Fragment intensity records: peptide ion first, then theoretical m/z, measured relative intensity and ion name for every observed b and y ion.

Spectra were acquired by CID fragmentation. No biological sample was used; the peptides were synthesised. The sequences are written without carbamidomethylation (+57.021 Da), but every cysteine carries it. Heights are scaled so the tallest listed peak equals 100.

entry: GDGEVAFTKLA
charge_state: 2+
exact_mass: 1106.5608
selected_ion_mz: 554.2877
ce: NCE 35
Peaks
[203.139:11] [y2]
[230.077:5] [b3]
[331.234:10] [y3]
[359.120:4] [b4]
[432.282:11] [y4]
[439.753:7] [y8^2]
[453.222:18] [b9^2]
[458.188:12] [b5]
[468.263:4] [y9^2]
[509.764:100] [b10^2]
[525.777:6] [y10^2]
[529.225:13] [b6]
[579.350:17] [y5]
[650.387:26] [y6]
[676.294:8] [b7]
[749.456:12] [y7]
[777.341:10] [b8]
[878.498:3] [y8]
[905.436:42] [b9]
[935.520:2] [y9]
[1018.520:6] [b10]

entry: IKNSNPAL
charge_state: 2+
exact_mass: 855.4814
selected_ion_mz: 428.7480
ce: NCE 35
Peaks
[132.102:6] [y1]
[203.139:2] [y2]
[242.186:5] [b2]
[300.192:100] [y3]
[327.682:11] [b6^2]
[356.229:3] [b3]
[363.201:66] [b7^2]
[372.206:2] [y7^2]
[414.235:9] [y4]
[443.261:4] [b4]
[501.267:1] [y5]
[557.304:79] [b5]
[615.310:9] [y6]
[654.357:2] [b6]
[725.394:30] [b7]
[743.405:4] [y7]

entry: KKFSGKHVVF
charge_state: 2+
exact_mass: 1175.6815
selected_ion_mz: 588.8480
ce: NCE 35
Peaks
[257.197:2] [b2]
[265.155:4] [y2]
[404.266:2] [b3]
[407.240:1] [b7^2]
[456.774:21] [b8^2]
[491.298:3] [b4]
[501.282:6] [y4]
[506.309:100] [b9^2]
[524.801:21] [y9^2]
[548.319:3] [b5]
[676.414:7] [b6]
[686.398:4] [y6]
[773.430:6] [y7]
[813.473:2] [b7]
[912.541:8] [b8]
[920.499:13] [y8]
[1048.594:6] [y9]

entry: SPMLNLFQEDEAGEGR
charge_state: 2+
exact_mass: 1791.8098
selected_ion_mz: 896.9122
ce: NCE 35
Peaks
[316.133:4] [b3]
[361.183:2] [y3]
[418.204:13] [y4]
[429.217:12] [b4]
[431.680:1] [y8^2]
[489.242:13] [y5]
[495.710:1] [y9^2]
[543.260:16] [b5]
[569.244:2] [y10^2]
[618.284:18] [y6]
[625.786:3] [y11^2]
[656.344:26] [b6]
[682.807:3] [y12^2]
[733.311:24] [y7]
[739.350:3] [y13^2]
[803.412:16] [b7]
[804.870:11] [y14^2]
[853.396:7] [y15^2]
[862.354:47] [y8]
[931.471:11] [b8]
[990.412:55] [y9]
[1060.513:8] [b9]
[1137.481:100] [y10]
[1175.540:15] [b10]
[1250.565:33] [y11]
[1304.583:6] [b11]
[1364.608:44] [y12]
[1375.620:9] [b12]
[1432.641:3] [b13]
[1477.692:9] [y13]
[1561.684:11] [b14]

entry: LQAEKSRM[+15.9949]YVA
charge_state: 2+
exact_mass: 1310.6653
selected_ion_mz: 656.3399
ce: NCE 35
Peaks
[242.150:16] [b2]
[313.187:3] [b3]
[435.729:3] [y7^2]
[442.230:6] [b4]
[480.750:4] [b8^2]
[499.222:2] [y4]
[500.250:3] [y8^2]
[535.769:15] [y9^2]
[562.282:14] [b9^2]
[570.325:5] [b5]
[599.798:11] [y10^2]
[611.816:100] [b10^2]
[742.355:22] [y6]
[813.458:6] [b7]
[870.450:14] [y7]
[960.493:2] [b8]
[999.493:8] [y8]
[1070.530:16] [y9]

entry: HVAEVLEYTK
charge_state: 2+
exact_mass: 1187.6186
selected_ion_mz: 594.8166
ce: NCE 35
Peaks
[237.135:27] [b2]
[248.160:2] [y2]
[308.172:2] [b3]
[411.224:7] [y3]
[437.214:4] [b4]
[471.240:1] [b8^2]
[476.753:2] [y8^2]
[521.764:10] [b9^2]
[526.287:1] [y9^2]
[536.283:5] [b5]
[540.266:8] [y4]
[649.367:4] [b6]
[653.350:7] [y5]
[752.419:7] [y6]
[778.409:11] [b7]
[881.461:9] [y7]
[941.473:5] [b8]
[952.499:100] [y8]
[1042.520:4] [b9]
[1051.567:16] [y9]

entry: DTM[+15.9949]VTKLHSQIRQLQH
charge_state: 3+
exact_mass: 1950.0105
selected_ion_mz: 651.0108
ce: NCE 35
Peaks
[346.668:1] [b6^2]
[364.117:3] [b3]
[463.186:2] [b4]
[505.281:4] [y8^2]
[525.278:1] [y4]
[564.233:4] [b5]
[573.810:5] [y9^2]
[579.285:4] [b10^2]
[630.352:100] [y10^2]
[635.827:5] [b11^2]
[681.379:2] [y5]
[694.399:7] [y11^2]
[713.877:2] [b12^2]
[744.923:21] [y12^2]
[777.906:2] [b13^2]
[794.463:16] [y6]
[805.412:1] [b7]
[834.448:7] [b14^2]
[867.975:7] [y14^2]
[898.478:55] [b15^2]
[922.522:1] [y7]
[942.471:2] [b8]
[1009.554:1] [y8]
[1146.613:1] [y9]

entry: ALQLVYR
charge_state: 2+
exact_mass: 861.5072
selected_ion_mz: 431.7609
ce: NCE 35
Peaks
[175.119:8] [y1]
[185.128:26] [b2]
[313.187:52] [b3]
[338.182:39] [y2]
[339.700:100] [y5^2]
[396.242:6] [y6^2]
[426.271:4] [b4]
[437.251:24] [y3]
[525.340:27] [b5]
[550.335:77] [y4]
[678.393:80] [y5]
[688.403:7] [b6]